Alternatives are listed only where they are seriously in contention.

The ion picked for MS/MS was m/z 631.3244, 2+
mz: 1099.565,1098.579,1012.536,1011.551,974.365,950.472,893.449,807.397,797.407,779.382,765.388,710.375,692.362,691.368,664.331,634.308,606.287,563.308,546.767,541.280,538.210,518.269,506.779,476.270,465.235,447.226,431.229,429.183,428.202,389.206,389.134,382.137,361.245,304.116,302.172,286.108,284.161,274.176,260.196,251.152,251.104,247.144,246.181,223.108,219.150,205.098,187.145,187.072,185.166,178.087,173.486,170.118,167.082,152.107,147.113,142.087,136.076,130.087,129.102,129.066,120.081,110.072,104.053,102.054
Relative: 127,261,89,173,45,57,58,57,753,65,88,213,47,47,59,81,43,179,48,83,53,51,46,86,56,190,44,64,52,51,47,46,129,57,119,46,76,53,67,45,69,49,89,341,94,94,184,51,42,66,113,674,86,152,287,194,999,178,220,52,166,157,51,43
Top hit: YSK[hydroxyisobutyryl]SFSDTLK
Match probability: 0.90
Monoisotopic mass: 1260.6238 Da
Precursor error: +8.3 ppm
Intensity explained: 58%
Cleavages seen: 9 of 9
Protein: Programmed cell death protein 10 (Pdcd10, Q8VE70)
Residues: 170-179
Taxon: Mus musculus
Measured neutral mass: 1260.634 Da
Order taken from the database: none
What each peak is: 120.081 [imm F], 129.102 [y(1)-H2O], 130.087 [y(1)-NH3], 136.076 [imm Y], 147.113 [y(1)], 223.108 [a(2)], 251.104 [b(2)], 260.196 [y(2)], 274.176 [int. SK[hydroxyisobutyryl]-CO], 284.161 [int. SK[hydroxyisobutyryl]-H2O], 302.172 [int. SK[hydroxyisobutyryl]], 304.116 [int. SDT], 361.245 [y(3)], 389.206 [int. SK[hydroxyisobutyryl]S], 447.226 [b(3)-H2O], 465.235 [b(3)], 476.270 [y(4)], 541.280 [y(9)-NH3^2], 563.308 [y(5)], 692.362 [y(6)-H2O], 710.375 [y(6)], 797.407 [y(7)], 1011.551 [y(8)], 1098.579 [y(9)]

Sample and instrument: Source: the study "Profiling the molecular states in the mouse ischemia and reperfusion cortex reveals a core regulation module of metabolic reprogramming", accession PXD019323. This one is from Mus musculus. The proteins were cleaved with trypsin. The mass spectrometer used was Q Exactive Plus, with HCD as the fragmentation method.